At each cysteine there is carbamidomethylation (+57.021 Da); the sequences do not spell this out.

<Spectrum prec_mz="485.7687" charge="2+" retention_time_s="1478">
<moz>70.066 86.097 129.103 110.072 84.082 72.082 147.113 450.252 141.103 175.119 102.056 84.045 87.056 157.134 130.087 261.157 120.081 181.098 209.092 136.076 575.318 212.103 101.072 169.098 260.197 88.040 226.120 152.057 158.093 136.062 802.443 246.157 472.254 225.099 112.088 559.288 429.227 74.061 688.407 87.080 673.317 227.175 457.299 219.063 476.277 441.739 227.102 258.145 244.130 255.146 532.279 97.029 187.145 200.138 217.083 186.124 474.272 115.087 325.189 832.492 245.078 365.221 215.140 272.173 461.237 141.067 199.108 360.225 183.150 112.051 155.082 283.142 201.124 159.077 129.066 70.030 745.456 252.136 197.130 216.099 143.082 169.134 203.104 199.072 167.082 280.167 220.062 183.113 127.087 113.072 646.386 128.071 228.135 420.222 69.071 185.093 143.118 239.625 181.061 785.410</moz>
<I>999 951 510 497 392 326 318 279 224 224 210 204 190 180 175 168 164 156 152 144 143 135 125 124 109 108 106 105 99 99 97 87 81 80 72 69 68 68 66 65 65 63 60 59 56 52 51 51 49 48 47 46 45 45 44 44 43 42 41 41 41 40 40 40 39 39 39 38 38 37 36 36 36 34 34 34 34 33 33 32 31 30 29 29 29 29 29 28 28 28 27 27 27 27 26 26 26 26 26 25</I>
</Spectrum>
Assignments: 147.113: y1; 261.157: y2; 360.225: y3; 474.272: y4; 575.318: y5; 688.407: y6; 802.443: y7; 450.252: y8^2; 169.098: b2; 283.142: b3; 129.103: y1-18; 130.087: y1-17; 244.130: y2-17; 785.410: y7-17; 441.739: y8-17^2; 141.103: a2; 255.146: a3; 325.189: internal PNL; 70.066: immonium P; 72.082: immonium V; 74.061: immonium T; 84.082: immonium K-17; 86.097: immonium L/I; 87.056: immonium N
Leading candidate: APNLTNVNK
Reliability: near certain, 99%
Close rivals: nothing close
Modified residues: none
Formula: C41H71N13O14
Monoisotopic mass: 969.5243 Da
Bond coverage: 8 of 8
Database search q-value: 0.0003
Protein match: DNA ligase 4 (LIG4, P49917)

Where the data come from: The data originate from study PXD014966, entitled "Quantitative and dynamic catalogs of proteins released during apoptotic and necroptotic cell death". Sample: Homo sapiens. The proteins had been digested by trypsin. These are HCD spectra.